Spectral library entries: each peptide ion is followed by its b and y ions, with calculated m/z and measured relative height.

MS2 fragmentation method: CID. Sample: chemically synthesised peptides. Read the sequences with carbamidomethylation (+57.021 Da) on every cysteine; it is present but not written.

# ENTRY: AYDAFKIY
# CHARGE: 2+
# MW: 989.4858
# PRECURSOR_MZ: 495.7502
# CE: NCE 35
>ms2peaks
756.393, 1000 <y6>
809.419, 630 <b7>
182.081, 310 <y1>
570.329, 300 <y4>
235.108, 290 <b2>
641.366, 280 <y5>
350.135, 260 <b3>
421.172, 160 <b4>
295.165, 120 <y2>
423.260, 110 <y3>
568.240, 110 <b5>
696.335, 110 <b6>
405.213, 70 <b7²⁺>
460.232, 70 <y7²⁺>
378.700, 10 <y6²⁺>

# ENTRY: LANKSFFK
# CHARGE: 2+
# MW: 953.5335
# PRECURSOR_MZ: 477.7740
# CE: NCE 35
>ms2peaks
385.713, 1000 <y6²⁺>
421.232, 725 <y7²⁺>
770.420, 612 <y6>
528.282, 377 <y4>
808.435, 377 <b7>
441.250, 214 <y3>
656.377, 163 <y5>
841.457, 163 <y7>
185.128, 153 <b2>
147.113, 122 <y1>
294.181, 112 <y2>
427.266, 102 <b4>
404.721, 92 <b7²⁺>
661.367, 92 <b6>
299.171, 61 <b3>
328.692, 41 <y5²⁺>
331.187, 41 <b6²⁺>
514.298, 41 <b5>
264.644, 10 <y4²⁺>

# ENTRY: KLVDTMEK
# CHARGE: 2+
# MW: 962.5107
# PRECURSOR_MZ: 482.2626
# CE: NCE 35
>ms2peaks
835.423, 1000 <y7>
722.339, 640 <y6>
341.255, 540 <b3>
242.186, 470 <b2>
418.215, 280 <y7²⁺>
817.412, 250 <b7>
623.271, 170 <y5>
276.155, 130 <y2>
147.113, 110 <y1>
409.210, 100 <b7²⁺>
456.282, 100 <b4>
508.244, 70 <y4>
688.370, 70 <b6>
557.329, 50 <b5>
228.644, 30 <b4²⁺>
312.139, 30 <y5²⁺>
344.689, 30 <b6²⁺>
361.673, 30 <y6²⁺>

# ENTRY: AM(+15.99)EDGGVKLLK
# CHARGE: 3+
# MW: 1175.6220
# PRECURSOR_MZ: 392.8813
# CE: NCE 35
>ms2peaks
479.782, 1000 <y9²⁺>
357.747, 741 <y7²⁺>
553.300, 407 <y10²⁺>
415.261, 148 <y8²⁺>
219.080, 130 <b2>
463.149, 130 <b4>
348.122, 111 <b3>
373.281, 74 <y3>
501.376, 74 <y4>
147.113, 56 <y1>
187.144, 37 <y3²⁺>
459.223, 37 <b9²⁺>
515.766, 37 <b10²⁺>

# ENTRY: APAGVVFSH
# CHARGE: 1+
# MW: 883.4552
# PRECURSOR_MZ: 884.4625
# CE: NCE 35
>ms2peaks
645.336, 1000 <y6>
716.373, 830 <y7>
729.393, 780 <b8>
642.361, 720 <b7>
489.246, 380 <y4>
495.293, 350 <b6>
390.177, 260 <y3>
813.425, 210 <y8>
396.224, 180 <b5>
297.156, 130 <b4>
588.314, 60 <y5>

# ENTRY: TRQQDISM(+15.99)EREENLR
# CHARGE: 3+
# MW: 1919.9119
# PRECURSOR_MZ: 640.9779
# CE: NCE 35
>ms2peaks
629.300, 1000 <b5>
408.720, 200 <y6²⁺>
817.365, 170 <b13²⁺>
832.389, 170 <y13²⁺>
760.344, 160 <b12²⁺>
873.907, 150 <b14²⁺>
402.246, 140 <y3>
631.301, 140 <b10²⁺>
531.289, 110 <y4>
590.275, 80 <y9²⁺>
660.331, 80 <y5>
695.823, 80 <b11²⁺>
768.360, 70 <y12²⁺>
646.817, 60 <y10²⁺>
704.330, 60 <y11²⁺>
742.384, 60 <b6>
473.241, 50 <y7²⁺>
514.273, 40 <b4>
829.416, 40 <b7>
258.156, 30 <b2>
1105.494, 30 <b9>
288.203, 20 <y2>
315.154, 20 <b5²⁺>
386.215, 20 <b3>
415.212, 20 <b7²⁺>
546.759, 20 <y8²⁺>
488.729, 10 <b8²⁺>
553.251, 10 <b9²⁺>
976.452, 10 <b8>